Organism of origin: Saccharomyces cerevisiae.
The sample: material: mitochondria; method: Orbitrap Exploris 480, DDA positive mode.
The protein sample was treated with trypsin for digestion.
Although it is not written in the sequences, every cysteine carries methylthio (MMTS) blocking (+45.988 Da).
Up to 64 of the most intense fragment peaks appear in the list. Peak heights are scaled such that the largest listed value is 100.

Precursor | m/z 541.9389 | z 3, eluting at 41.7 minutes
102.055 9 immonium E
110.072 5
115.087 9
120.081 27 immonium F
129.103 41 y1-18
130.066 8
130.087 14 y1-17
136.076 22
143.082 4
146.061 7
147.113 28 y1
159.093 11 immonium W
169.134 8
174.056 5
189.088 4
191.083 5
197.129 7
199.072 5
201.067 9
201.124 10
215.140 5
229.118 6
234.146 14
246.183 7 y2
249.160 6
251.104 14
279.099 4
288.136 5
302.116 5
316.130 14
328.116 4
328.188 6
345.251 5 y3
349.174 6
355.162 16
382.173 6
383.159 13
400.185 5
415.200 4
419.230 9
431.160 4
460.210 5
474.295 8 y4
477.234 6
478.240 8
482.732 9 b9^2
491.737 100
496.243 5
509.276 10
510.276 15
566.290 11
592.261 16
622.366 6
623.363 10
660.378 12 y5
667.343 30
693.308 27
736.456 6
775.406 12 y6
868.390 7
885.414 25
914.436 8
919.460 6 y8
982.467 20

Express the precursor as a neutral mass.
1622.795 Da, where the mass equals 3 times (m/z − 1.00728).

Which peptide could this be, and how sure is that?
* IKDSFNGSDWEVVK - 99%

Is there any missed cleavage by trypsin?
Uncut after K2; total 1.

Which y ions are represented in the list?
y1, y2, y3, y4, y5, y6 and y8.

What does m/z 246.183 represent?
Assignment for m/z 246.183: y2, i.e. the last 2 residues (VK), charge 1+.